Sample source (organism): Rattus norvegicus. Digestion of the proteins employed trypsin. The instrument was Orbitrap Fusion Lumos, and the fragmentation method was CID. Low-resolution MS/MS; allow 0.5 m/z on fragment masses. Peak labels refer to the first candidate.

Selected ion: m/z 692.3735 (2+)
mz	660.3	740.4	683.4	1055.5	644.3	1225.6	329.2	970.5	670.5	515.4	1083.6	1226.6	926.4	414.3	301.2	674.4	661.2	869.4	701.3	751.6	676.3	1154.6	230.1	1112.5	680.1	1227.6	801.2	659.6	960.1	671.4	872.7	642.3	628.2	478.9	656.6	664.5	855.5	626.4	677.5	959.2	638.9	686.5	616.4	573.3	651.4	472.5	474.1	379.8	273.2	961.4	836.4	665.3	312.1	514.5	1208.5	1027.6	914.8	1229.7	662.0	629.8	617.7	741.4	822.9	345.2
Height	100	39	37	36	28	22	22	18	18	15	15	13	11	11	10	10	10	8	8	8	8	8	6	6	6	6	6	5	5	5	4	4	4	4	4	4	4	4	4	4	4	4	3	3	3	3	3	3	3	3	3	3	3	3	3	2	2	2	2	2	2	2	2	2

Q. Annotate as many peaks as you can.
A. 273.2 [a1] | 301.2 [b1] | 312.1 [y3-NH3] | 329.2 [y3] | 414.3 [b2] | 515.4 [b3] | 616.4 [a4] | 626.4 [b4-H2O] | 644.3 [b4] | 701.3 [b5] | 740.4 [y8] | 741.4 [y8 isotope] | 855.5 [b7] | 869.4 [y9] | 926.4 [b8] | 970.5 [y10] | 1027.6 [a9] | 1055.5 [b9] | 1083.6 [y11] | 1112.5 [b10]

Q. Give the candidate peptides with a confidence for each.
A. {"[TMT6plex]-ALTEGPGAEGPR": "99%"}

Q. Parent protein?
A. Transcription intermediary factor 1-beta (Trim28, O08629), residues 581 to 592; it is shared, with other genes numbering 1.

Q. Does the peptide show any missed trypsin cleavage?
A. No missed cleavages.

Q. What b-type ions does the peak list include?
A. b1, b2, b3, b4, b5, b7, b8, b9 and b10.

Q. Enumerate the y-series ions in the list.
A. y3, y8, y9, y10 and y11.